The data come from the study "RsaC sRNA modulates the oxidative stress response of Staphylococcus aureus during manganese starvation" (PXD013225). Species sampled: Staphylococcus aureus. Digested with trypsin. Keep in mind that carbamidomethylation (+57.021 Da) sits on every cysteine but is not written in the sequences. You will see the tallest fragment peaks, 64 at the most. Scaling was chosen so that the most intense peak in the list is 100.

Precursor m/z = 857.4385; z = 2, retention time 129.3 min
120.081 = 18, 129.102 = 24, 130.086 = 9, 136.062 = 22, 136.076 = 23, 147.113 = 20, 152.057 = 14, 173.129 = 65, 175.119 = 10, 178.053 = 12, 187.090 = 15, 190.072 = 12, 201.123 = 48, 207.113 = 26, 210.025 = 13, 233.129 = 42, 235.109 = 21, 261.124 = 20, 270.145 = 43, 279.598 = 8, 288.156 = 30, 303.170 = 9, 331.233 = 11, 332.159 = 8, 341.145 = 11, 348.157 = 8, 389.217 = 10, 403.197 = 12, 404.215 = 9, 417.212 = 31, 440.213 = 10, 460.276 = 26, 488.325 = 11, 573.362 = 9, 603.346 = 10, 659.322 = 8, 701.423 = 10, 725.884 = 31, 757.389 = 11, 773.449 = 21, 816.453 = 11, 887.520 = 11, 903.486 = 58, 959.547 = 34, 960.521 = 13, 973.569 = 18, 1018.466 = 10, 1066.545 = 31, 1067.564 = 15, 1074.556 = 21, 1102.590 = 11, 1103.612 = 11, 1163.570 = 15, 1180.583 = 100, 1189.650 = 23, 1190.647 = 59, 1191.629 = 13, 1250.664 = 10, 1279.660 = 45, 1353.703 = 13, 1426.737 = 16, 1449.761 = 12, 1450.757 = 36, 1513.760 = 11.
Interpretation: SLSFVNYSDQIEAIK
Reliability: 99%
Chemical formula: C77H120N18O26
Monoisotopic mass: 1712.8621 Da
Error: +0.2 ppm
Intensity explained: 53%
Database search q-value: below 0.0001
Interpreted peaks: [(120.081, "immonium F"), (129.102, "y1-H2O"), (130.086, "y1-NH3"), (136.076, "immonium Y"), (147.113, "y1"), (173.129, "a2"), (201.123, "b2"), (207.113, "internal SF-CO"), (235.109, "internal SF"), (270.145, "b3-H2O"), (288.156, "b3"), (331.233, "y3"), (417.212, "b4-H2O"), (460.276, "y4"), (573.362, "y5"), (701.423, "y6"), (757.389, "y13²⁺"), (816.453, "y7"), (903.486, "y8"), (1066.545, "y9"), (1163.570, "y10-NH3"), (1180.583, "y10"), (1279.660, "y11"), (1426.737, "y12"), (1513.760, "y13")]